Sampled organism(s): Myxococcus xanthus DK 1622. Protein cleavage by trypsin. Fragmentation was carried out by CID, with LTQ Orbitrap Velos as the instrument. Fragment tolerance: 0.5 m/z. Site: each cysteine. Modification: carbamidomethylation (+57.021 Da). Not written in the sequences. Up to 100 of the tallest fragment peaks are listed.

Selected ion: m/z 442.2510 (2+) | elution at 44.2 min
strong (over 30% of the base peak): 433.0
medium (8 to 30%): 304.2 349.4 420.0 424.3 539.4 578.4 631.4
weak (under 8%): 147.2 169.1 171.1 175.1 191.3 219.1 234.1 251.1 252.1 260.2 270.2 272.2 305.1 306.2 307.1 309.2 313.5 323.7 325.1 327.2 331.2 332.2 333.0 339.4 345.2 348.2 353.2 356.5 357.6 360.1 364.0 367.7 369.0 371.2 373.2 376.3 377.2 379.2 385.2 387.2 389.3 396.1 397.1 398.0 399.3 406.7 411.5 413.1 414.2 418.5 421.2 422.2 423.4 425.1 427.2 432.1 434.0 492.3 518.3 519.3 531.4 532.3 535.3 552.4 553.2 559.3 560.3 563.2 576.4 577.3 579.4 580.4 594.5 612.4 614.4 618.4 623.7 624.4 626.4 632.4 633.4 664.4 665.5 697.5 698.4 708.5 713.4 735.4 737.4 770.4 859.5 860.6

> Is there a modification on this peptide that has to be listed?
Negative.

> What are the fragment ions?
175.1	y1
272.2	y2
327.2	b4-H2O
385.2	y3
424.3	b5-H2O or y4-H2O
433.0	parent-H2O(2+)
539.4	y5
612.4	b7
626.4	y6
713.4	y7

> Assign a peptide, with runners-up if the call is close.
LGSSPGIPR [99%]

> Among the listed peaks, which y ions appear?
y1, y2, y3, y5, y6 and y7.

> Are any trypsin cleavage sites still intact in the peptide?
Count: 0.

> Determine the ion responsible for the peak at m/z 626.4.
The ion y6 accounts for m/z 626.4: the last 6 residues (SPGIPR), charge 1+.